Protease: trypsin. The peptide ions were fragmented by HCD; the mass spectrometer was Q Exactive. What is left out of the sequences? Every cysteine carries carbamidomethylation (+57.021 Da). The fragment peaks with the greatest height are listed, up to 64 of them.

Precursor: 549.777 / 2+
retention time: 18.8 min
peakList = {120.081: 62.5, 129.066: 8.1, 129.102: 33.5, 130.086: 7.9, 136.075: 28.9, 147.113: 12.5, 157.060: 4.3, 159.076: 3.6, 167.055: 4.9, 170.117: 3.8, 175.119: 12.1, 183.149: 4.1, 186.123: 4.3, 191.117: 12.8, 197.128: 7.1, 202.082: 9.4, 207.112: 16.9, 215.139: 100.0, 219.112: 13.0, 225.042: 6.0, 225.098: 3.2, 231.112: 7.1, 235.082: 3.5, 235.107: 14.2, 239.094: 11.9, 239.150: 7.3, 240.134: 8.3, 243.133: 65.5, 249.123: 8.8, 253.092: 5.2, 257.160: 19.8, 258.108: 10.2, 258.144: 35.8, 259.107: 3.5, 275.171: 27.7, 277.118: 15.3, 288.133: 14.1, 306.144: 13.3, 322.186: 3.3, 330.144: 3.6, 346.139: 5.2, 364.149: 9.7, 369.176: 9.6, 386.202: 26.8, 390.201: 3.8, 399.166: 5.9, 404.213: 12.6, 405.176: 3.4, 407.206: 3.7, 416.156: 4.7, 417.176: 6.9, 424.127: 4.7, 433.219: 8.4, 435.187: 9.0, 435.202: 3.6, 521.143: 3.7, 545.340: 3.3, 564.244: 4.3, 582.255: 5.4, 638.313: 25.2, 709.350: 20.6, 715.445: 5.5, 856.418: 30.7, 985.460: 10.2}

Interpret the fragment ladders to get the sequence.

Precursor: m/z 549.777; charge: 2+; neutral mass: 1097.539 Da.

y ions in order from the C-terminus, measured from water plus a proton (19.018):
y1 147.113: +128.095 = K
y2 275.171: +128.058 = Q
y3 404.213: +129.042 = E
y5 638.313: +234.100 = a gap consistent with A + Y, or F + S, or H + P
y6 709.350: +71.037 = A
y7 856.418: +147.068 = F
y8 985.460: +129.042 = E
From the final y ion to the whole peptide (MH+): 113.09 = L/I

b series, read from the N-terminus, starting from a proton (1.007):
b2 243.133: +242.126 = a gap consistent with E + L/I, or K + N
b3 390.201: +147.068 = F

From these steps alone: LEFA[gap 234.100]EQK. Any L could be I.

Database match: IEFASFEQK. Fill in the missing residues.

234.100 Da is SF, whose residues add up to 234.100.
Total: 1097.539 Da calculated, 1097.539 Da from the precursor.

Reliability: 99%
Fragment ions:
147.113: y1
275.171: y2
404.213: y3
638.313: y5
709.350: y6
856.418: y7
985.460: y8
243.133: b2
390.201: b3
129.102: y1-H2O
130.086: y1-NH3
257.160: y2-H2O
258.144: y2-NH3
386.202: y3-H2O
215.139: a2
159.076: AS internal
191.117: FA-CO internal
207.112: SF-CO internal
219.112: FA internal
235.107: SF internal
249.123: EF-CO internal
258.108: EQ internal
259.107: EF-H2O internal
277.118: EF internal
288.133: FAS-H2O internal
306.144: FAS internal
346.139: SFE-H2O internal
364.149: SFE internal
405.176: FEQ internal
435.187: EFAS internal
120.081: Imm-F